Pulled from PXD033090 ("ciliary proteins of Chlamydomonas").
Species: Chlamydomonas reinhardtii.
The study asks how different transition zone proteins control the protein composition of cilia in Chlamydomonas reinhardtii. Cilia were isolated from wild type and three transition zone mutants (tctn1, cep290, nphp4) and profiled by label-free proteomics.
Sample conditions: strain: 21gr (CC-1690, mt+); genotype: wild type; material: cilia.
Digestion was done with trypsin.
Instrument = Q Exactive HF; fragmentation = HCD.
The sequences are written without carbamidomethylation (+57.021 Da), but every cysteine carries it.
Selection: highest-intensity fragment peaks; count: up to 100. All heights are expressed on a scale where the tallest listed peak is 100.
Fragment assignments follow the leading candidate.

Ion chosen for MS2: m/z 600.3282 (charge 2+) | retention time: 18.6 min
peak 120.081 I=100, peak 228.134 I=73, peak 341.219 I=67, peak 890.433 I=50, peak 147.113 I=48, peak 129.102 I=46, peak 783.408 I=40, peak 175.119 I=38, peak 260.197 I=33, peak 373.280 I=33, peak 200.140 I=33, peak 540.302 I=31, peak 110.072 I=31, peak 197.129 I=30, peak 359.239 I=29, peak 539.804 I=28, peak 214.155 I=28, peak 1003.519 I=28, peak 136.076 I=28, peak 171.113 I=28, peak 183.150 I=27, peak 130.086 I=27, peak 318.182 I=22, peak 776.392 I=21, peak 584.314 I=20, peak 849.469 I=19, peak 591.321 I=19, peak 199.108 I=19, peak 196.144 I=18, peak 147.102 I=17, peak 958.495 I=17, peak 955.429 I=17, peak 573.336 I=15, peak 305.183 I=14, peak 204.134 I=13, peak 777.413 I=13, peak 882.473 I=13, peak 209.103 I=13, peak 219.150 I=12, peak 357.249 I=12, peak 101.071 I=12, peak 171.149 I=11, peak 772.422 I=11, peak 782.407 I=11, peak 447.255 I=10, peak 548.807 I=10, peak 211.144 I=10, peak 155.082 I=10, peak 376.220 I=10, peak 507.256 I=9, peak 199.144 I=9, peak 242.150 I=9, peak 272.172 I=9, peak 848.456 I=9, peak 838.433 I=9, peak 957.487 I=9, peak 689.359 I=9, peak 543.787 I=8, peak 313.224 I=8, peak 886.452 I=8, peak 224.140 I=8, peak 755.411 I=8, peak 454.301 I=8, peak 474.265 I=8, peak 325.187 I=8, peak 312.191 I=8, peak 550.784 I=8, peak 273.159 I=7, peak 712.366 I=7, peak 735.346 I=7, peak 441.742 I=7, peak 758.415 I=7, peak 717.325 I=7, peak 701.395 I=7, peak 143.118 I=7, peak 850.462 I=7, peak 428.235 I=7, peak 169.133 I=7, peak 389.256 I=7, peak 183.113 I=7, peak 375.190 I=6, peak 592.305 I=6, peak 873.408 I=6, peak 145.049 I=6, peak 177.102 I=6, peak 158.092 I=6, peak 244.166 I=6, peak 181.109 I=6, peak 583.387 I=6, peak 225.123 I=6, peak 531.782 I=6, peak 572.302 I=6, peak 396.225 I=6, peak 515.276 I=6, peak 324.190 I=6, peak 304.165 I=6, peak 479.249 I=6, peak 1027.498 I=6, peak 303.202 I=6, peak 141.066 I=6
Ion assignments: 147.113 [y1+]; 204.134 [y2+]; 305.183 [y3+]; 376.220 [y4+]; 447.255 [y5+]; 584.314 [y6+]; 712.366 [y7+]; 783.408 [y8+]; 882.473 [y9+]; 441.742 [y9++]; 515.276 [y10++]; 543.787 [y11++]; 171.113 [b2+]; 318.182 [b3+]; 129.102 [y1-H2O+]; 130.086 [y1-NH3+]; 143.118 [a2+]; 591.321 [precursor-H2O++]; 304.165 [int(GFV)]; 101.071 [imm Q]; 110.072 [imm H]; 120.081 [imm F]
Top candidate: LGFVAQHAATGK (prob. 90%)
Modified residues: none; Molecular formula: C54H86N16O15; Monoisotopic mass: 1198.6459 Da; Error: -3.3 ppm; Explained intensity: 30%; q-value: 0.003; Neutral mass: 1198.642 Da; Termini: one end was not made by the enzyme